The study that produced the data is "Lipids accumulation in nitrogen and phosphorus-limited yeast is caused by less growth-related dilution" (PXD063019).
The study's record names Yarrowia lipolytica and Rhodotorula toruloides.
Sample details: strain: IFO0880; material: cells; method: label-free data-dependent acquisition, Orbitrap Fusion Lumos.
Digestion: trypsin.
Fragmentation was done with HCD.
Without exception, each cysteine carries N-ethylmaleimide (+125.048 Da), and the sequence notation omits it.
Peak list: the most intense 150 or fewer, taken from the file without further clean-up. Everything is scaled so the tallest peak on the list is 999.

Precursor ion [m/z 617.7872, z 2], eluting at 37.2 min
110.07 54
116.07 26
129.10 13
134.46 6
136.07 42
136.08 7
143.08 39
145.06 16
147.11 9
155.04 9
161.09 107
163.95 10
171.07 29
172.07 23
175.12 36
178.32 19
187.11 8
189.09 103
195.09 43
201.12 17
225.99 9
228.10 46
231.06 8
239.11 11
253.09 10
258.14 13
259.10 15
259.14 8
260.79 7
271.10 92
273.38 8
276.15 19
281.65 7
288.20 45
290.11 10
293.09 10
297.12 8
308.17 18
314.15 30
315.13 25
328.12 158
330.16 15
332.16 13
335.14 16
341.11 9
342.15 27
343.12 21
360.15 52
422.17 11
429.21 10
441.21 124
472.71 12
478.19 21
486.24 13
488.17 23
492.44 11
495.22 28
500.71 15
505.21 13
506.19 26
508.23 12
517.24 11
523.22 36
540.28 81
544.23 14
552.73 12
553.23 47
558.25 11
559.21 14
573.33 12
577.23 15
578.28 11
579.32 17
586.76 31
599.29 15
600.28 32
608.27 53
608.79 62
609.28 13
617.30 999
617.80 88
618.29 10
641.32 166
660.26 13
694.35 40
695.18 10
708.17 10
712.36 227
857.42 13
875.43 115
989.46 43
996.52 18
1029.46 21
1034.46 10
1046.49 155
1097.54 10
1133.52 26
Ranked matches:
1. TSGNYATVIGHD, 99%
Mods: none | Error: -2.2 ppm | Matched intensity: 49% | Backbone bonds with an ion: 10 of 11 | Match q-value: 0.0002 | Precursor neutral mass: 1233.560 Da | Specificity: one end was not made by the enzyme
Peaks accounted for:
110.07 immonium H
136.07 immonium Y
145.06 internal SG
161.09 a2
171.07 b2-H2O
172.07 internal GN
189.09 b2
195.09 internal GH
201.12 internal TV
228.10 b3-H2O
253.09 y2-H2O
259.10 internal SGN
271.10 y2
308.17 internal IGH
328.12 y3
332.16 a4
335.14 internal GNY
343.12 b4-NH3
360.15 b4
422.17 internal SGNY
429.21 y8-H2O²⁺
441.21 y4
495.22 a5
505.21 b5-H2O
506.19 b5-NH3
523.22 b5
540.28 y5
577.23 b6-NH3
641.32 y6
694.35 y7-H2O
712.36 y7
875.43 y8
989.46 y9
1029.46 y10-NH3
1046.49 y10
1133.52 y11